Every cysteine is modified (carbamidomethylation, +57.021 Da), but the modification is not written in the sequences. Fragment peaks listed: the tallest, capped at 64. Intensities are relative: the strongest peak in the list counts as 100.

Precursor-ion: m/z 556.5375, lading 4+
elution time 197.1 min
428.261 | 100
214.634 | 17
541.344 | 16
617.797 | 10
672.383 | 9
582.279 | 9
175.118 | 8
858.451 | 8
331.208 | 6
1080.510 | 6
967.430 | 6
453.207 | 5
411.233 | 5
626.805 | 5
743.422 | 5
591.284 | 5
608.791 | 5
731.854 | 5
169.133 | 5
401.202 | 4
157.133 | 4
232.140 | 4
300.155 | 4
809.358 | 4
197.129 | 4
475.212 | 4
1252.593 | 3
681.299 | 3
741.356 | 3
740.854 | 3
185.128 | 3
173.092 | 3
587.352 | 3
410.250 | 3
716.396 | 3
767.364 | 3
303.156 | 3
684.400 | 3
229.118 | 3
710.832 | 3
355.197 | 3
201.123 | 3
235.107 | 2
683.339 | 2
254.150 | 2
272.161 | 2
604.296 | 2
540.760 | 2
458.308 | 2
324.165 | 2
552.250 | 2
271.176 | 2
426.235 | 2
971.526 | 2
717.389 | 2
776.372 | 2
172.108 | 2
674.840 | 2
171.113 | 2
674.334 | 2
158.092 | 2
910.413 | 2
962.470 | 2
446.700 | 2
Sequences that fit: {"SVHEPMQTGITAIDAMIPVGR": "very strong, 99%"}
Molecular formula: C95H159N27O30S2
Precursor error: +1.0 ppm
Explained intensity: 89%
Observed mass: 2222.121 Da
Annotated peaks: 175.118 = y1 | 232.140 = y2 | 331.208 = y3 | 428.261 = y4 | 214.634 = y4++ | 541.344 = y5 | 271.176 = y5++ | 672.383 = y6 | 743.422 = y7 | 858.451 = y8 | 971.526 = y9 | 324.165 = b3 | 453.207 = b4 | 681.299 = b6 | 809.358 = b7 | 910.413 = b8 | 967.430 = b9 | 1080.510 = b10 | 540.760 = b10++ | 591.284 = b11++ | 1252.593 = b12 | 626.805 = b12++ | 683.339 = b13++ | 740.854 = b14++ | 776.372 = b15++ | 158.092 = y1-NH3 | 410.250 = y4-H2O | 411.233 = y4-NH3 | 446.700 = b8-H2O++ | 475.212 = b9-H2O++ | 582.279 = b11-H2O++ | 617.797 = b12-H2O++ | 674.334 = b13-H2O++ | 731.854 = b14-H2O++ | 767.364 = b15-H2O++ | 157.133 = int AI-CO | 169.133 = int PV-CO | 171.113 = int GI | 173.092 = int TA | 185.128 = int AI | 197.129 = int PV | 201.123 = int ID-CO | 229.118 = int ID | 254.150 = int PVG | 272.161 = int TGI | 300.155 = int AID | 401.202 = int TAID | 674.840 = b13-H2O++ isotope | 741.356 = b14++ isotope

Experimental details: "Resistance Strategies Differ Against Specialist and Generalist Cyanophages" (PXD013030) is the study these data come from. Conditions of this sample: organism: Synechococcus; treatment: cyanophage infection. The protease used was trypsin. The mass spectrometer used was Q Exactive, with HCD as the fragmentation method.